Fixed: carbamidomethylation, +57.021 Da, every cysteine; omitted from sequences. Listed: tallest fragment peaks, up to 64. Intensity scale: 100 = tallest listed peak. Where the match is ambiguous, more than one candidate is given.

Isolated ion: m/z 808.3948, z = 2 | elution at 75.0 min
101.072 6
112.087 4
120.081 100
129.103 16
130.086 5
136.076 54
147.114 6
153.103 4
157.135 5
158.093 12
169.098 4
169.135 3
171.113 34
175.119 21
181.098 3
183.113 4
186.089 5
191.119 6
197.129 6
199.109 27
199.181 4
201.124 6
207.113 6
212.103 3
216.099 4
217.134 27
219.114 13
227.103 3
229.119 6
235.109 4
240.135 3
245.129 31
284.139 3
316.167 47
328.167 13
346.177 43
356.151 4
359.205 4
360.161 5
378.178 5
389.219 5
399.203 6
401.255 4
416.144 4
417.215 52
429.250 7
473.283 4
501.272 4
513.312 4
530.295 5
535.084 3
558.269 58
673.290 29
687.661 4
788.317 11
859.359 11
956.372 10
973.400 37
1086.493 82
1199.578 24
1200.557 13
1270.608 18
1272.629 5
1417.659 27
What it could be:
#1 TPFAIINADDYYGR, 0.99
Modified residues: none | Monoisotopic mass: 1614.7678 Da | Error: +4.5 ppm | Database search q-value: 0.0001 | From protein: Nucleotidyl transferase domain-containing protein (HMPREF9195_01966, A0AA87TEI5)
Explained peaks: Imm-R-NH3 112.087; Imm-F 120.081; Imm-Y 136.076; y(1)-NH3 158.093; a(2) 171.113; y(1) 175.119; b(2)-H2O 181.098; int(NA) 186.089; int(FA-CO) 191.119; b(2) 199.109; int(PF-CO) 217.134; int(FA) 219.114; int(PF) 245.129; int(PFA) 316.167; b(3)-H2O 328.167; b(3) 346.177; y(3)-NH3 378.178; a(4) 389.219; b(4)-H2O 399.203; int(NADD) 416.144; b(4) 417.215; int(PFAI) 429.250; b(5) 530.295; y(4) 558.269; y(5) 673.290; y(6) 788.317; y(7) 859.359; y(8)-NH3 956.372; y(8) 973.400; y(9) 1086.493; y(10) 1199.578; y(11) 1270.608; y(12) 1417.659

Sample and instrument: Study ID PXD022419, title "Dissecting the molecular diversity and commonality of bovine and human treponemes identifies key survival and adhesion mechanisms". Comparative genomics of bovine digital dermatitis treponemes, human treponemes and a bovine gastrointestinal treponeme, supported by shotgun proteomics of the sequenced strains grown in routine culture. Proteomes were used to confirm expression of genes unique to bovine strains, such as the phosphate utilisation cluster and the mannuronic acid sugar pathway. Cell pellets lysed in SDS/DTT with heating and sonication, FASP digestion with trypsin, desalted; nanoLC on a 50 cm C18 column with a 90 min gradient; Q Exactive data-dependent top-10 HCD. Experimental condition: organism: Treponema sp. T19; material: cell pellet. The enzyme used for digestion was trypsin. The measurements were made on Q Exactive.